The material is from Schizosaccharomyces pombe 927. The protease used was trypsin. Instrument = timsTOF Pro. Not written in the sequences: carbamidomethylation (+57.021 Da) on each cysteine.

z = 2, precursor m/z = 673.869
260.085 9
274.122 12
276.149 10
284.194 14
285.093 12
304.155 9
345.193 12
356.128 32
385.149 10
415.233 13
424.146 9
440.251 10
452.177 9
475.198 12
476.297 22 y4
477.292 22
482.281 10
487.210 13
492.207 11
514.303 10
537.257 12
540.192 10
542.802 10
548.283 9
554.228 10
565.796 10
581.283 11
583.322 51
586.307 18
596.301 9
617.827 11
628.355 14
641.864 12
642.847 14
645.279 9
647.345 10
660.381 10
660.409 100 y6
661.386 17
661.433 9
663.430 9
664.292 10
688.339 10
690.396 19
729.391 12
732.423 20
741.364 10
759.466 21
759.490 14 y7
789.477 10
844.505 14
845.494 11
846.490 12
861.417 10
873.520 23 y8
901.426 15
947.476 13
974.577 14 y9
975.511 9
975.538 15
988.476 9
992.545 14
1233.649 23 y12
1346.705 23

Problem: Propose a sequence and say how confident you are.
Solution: LSDGTNVALMVVK (prob. 99%)

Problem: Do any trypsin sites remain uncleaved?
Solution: There are none.